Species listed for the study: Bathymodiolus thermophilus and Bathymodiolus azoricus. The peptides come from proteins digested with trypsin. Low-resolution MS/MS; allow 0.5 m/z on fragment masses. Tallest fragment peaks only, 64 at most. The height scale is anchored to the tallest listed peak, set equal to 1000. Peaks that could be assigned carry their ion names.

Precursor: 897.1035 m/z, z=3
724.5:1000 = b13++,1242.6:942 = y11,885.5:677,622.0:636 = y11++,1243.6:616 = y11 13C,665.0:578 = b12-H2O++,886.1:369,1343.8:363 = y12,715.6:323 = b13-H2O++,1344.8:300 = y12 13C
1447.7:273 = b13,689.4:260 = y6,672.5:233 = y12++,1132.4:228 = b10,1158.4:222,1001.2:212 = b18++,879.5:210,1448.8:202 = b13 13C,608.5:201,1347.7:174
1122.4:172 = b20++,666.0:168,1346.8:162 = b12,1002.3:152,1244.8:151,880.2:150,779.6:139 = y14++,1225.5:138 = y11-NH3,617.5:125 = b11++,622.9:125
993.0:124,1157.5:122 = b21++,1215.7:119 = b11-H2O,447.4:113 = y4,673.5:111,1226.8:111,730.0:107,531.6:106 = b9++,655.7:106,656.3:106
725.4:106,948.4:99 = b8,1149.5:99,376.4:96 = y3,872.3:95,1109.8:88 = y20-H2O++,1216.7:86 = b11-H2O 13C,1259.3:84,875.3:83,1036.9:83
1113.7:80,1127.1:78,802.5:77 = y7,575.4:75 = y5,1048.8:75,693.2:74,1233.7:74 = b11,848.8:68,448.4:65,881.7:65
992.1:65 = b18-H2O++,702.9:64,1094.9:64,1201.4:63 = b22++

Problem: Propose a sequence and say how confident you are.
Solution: HSTQPFSYLATLTPNDNINQASNR
ID confidence: confident
Competing matches: -

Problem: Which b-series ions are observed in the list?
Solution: b8, b9, b10, b11, b12, b13, b18, b20, b21 and b22.